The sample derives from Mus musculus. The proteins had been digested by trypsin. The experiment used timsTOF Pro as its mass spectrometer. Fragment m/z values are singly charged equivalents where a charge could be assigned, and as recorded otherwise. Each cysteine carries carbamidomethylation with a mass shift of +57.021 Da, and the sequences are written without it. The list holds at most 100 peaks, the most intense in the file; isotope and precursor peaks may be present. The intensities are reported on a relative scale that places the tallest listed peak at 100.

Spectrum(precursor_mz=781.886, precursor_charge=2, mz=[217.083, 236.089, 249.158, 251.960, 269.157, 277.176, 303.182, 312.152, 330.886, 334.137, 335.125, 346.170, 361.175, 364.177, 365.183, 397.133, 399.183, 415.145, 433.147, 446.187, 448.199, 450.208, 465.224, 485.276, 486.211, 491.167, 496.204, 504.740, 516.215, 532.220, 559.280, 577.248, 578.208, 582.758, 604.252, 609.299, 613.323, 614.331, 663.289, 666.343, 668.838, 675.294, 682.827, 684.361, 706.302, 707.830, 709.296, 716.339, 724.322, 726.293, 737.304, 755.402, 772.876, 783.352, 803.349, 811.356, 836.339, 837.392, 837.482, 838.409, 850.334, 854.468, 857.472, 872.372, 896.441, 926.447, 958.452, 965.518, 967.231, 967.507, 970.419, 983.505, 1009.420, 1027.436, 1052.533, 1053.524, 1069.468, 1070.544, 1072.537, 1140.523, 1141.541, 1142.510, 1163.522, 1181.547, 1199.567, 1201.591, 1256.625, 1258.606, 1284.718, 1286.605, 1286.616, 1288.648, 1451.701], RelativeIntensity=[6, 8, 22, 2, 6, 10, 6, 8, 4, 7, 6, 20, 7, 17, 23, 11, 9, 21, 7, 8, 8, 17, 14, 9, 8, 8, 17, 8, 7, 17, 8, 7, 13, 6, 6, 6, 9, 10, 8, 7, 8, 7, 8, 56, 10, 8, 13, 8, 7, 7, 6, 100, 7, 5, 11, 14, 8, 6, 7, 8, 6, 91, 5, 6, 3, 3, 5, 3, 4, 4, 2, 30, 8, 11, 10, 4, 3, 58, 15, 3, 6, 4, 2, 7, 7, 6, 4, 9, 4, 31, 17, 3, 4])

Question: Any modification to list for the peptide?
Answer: No, none.

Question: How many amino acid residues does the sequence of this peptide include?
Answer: 14 amino acid residues.

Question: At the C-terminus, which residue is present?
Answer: Lysine, written K.

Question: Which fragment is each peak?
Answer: 613.323 [y5] | 684.361 [y6 +A] | 755.402 [y7 +A] | 854.468 [y8 +V] | 983.505 [y9 +E] | 1070.544 [y10 +S] | 1199.567 [y11 +E] | 1286.616 [y12 +S] | 364.177 [b3 +LYS] | 709.296 [b6 +ESE] | 666.343 [y6-18] | 1052.533 [y10-18] | 1053.524 [y10-17] | 1181.547 [y11-18] | 716.339 [y13-18^2] | 346.170 [b3-18] | 249.158 [a2] | 772.876 [precursor-18^2]

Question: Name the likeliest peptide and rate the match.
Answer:
1. LYSESEVAAESHLK - 99%

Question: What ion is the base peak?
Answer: It is y7 at m/z 755.402: the last 7 residues (AAESHLK), charge 1+.

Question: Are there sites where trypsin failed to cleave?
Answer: No, none.

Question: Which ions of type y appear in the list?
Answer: y5, y6, y7, y8, y9, y10, y11 and y12.

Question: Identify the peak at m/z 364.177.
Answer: The ion b3 gives the peak at m/z 364.177; it corresponds to the first 3 residues (LYS), charge 1+.